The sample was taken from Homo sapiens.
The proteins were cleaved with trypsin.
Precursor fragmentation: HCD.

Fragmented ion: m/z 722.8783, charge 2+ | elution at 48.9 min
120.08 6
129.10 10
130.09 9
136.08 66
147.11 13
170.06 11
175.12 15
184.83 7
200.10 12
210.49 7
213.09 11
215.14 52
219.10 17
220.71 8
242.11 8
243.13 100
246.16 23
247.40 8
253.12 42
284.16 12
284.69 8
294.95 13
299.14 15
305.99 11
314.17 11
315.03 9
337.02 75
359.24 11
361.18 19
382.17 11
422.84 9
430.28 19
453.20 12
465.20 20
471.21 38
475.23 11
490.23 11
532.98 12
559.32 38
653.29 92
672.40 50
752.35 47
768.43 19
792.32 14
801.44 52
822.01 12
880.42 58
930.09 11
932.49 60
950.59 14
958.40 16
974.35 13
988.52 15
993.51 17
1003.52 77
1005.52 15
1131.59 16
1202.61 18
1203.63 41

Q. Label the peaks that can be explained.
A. 175.12 = y1 +R, 246.16 = y2 +A, 359.24 = y3 +L, 430.28 = y4 +A, 559.32 = y5 +E, 672.40 = y6 +L, 801.44 = y7 +E, 932.49 = y8 +M, 1003.52 = y9 +A, 1131.59 = y10 +Q, 1202.61 = y11 +A, 243.13 = b2 +LE, 314.17 = b3 +A, 215.14 = a2

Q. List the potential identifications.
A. LEAQAMELEALAR
Match confidence: secure
Not ruled out: none

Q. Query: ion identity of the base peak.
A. At m/z 243.13: b2, corresponding to the first 2 residues (LE), charge 1+.

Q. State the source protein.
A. Coiled-coil alpha-helical rod protein 1 (CCHCR1, Q8TD31), residues 122 to 134.

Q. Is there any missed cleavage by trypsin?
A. Missed sites: 0.